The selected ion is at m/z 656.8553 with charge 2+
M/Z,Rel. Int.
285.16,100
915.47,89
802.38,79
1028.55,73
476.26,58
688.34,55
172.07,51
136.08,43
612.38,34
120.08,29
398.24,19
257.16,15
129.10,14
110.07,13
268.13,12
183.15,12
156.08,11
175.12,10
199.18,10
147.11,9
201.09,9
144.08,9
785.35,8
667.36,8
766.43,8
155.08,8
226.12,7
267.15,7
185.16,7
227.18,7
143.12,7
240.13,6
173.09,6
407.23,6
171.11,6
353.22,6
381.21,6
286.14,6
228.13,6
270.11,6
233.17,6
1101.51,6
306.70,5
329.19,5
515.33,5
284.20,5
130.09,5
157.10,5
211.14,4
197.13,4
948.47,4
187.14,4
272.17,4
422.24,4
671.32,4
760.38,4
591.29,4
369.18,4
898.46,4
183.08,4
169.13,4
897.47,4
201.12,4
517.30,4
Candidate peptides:
- NGLLINPDFGPR [99%]
Modifications: none
Molecular formula: C59H93N17O17
Error: +1.9 ppm
Explained intensity: 70%
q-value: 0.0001
Annotation: 120.08 [immonium F], 143.12 [internal GL-CO], 144.08 [a2], 155.08 [internal GP], 171.11 [internal GL], 172.07 [b2], 175.12 [y1], 199.18 [internal LL-CO], 227.18 [internal LL], 228.13 [internal IN], 257.16 [a3], 267.15 [b3-H2O], 268.13 [b3-NH3], 272.17 [y2], 284.20 [internal GLL], 285.16 [b3], 329.19 [y3], 381.21 [b4-NH3], 398.24 [b4], 476.26 [y4], 591.29 [y5], 671.32 [y6-NH3], 688.34 [y6], 785.35 [y7-NH3], 802.38 [y7], 915.47 [y8], 1028.55 [y9]
Probably co-isolated: MLHTLAVMVENDPGVLAR/3 at m/z 656.02, with 515.33 [y5], 612.38 [y6], 667.36 [b6], 766.43 [b7], 897.47 [b8]

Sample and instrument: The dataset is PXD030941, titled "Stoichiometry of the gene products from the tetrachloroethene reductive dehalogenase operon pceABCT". Sampled organism(s): Dehalobacter restrictus. Protein digestion was performed with trypsin. How were the spectra acquired? On Orbitrap Exploris 480, using HCD.